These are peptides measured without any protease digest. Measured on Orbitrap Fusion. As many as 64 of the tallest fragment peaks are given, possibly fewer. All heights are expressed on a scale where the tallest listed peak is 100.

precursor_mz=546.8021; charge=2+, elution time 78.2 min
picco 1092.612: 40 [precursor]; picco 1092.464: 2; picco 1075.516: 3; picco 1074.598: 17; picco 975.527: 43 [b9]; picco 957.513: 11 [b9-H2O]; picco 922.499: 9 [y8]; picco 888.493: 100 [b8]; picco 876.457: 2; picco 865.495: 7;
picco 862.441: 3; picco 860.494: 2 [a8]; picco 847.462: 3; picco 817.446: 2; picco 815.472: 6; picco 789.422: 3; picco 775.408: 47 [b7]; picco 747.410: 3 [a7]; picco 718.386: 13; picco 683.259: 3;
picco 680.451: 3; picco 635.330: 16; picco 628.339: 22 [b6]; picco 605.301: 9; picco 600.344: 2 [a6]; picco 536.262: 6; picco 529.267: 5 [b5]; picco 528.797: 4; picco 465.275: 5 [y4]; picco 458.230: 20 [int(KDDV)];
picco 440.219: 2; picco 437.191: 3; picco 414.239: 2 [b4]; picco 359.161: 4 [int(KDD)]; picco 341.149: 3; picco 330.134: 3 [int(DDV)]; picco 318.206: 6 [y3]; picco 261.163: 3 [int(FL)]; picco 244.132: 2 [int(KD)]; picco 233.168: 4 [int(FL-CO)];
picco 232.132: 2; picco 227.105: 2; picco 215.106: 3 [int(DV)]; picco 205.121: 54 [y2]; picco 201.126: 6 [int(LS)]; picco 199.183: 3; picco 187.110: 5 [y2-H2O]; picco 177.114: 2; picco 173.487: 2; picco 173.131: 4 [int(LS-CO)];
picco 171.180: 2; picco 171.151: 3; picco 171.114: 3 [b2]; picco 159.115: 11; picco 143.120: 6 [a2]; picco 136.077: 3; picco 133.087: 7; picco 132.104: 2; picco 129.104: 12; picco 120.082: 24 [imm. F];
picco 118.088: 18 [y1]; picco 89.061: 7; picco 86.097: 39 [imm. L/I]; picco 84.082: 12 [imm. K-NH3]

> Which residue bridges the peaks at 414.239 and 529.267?
Gap 115.028: aspartate (D), residue mass 115.027.

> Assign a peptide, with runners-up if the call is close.
GIKDDVFLSV, probability 0.99

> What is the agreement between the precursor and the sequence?
The m/z should be 546.8004 in theory, so the error is +3.1 ppm.

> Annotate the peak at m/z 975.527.
Peak m/z 975.527 -> b9: the first 9 residues (GIKDDVFLS), charge 1+.

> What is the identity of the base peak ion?
m/z: 888.493 | Ion: b8 | Description: the first 8 residues (GIKDDVFL), charge 1+